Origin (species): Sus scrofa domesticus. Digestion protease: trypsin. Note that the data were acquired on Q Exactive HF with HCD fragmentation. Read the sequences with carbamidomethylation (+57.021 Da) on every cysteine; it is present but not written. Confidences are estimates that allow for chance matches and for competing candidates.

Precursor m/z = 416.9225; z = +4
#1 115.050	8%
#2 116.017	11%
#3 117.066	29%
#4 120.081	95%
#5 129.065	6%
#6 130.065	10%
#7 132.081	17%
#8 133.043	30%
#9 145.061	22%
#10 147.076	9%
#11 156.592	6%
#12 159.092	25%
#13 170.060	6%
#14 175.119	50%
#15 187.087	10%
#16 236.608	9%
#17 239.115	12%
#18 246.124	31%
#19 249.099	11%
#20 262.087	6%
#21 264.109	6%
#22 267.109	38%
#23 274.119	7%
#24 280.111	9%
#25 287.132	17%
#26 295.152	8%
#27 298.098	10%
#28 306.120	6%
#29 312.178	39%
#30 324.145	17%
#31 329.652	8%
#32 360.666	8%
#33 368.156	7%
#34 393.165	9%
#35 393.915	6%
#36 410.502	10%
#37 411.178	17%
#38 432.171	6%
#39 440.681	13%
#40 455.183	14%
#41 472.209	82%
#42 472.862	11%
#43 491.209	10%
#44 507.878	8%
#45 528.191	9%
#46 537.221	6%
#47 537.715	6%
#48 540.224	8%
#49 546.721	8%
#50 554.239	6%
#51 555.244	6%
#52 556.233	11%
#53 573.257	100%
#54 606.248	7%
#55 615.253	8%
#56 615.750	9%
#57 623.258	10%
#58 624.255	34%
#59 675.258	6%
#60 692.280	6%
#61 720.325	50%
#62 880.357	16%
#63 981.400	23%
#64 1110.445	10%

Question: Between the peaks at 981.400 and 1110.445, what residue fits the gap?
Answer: The gap equals 129.045 and corresponds to glutamate (E), which has a residue mass of 129.043.

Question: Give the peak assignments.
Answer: 175.119 is y1 +R; 312.178 is y2 +H; 156.592 is y2++; 472.209 is y3 +C; 236.608 is y3++; 573.257 is y4 +T; 287.132 is y4++; 720.325 is y5 +F; 360.666 is y5++; 880.357 is y6 +C; 440.681 is y6++; 981.400 is y7 +T; 491.209 is y7++; 1110.445 is y8 +E; 624.255 is y9++ +H; 145.061 is b2 +GS; 393.165 is b7++; 295.152 is y2-NH3; 455.183 is y3-NH3; 555.244 is y4-H2O; 556.233 is y4-NH3; 432.171 is y6-NH3++; 615.253 is y9-H2O++; 537.221 is b5-H2O; 537.715 is b9-H2O++; 117.066 is a2; 239.115 is internal HE-CO; 246.124 is internal SW-CO; 249.099 is internal HE-H2O; 262.087 is internal TC; 267.109 is internal HE; 274.119 is internal SW; 298.098 is internal CH; 324.145 is internal WH; 368.156 is internal HET; 411.178 is internal SWH; 528.191 is internal HETC; 540.224 is internal SWHE; 554.239 is internal WHET; 120.081 is imm F; 133.043 is imm C(cam); 159.092 is imm W; 615.750 is y9-H2O++ isotope

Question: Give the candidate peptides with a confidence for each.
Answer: GSSWHETCFTCHR, secure

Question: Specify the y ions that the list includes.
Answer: y1, y2, y3, y4, y5, y6, y7, y8 and y9.

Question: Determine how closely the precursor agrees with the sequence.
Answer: The computed m/z is 416.9228; the error is therefore -0.7 ppm.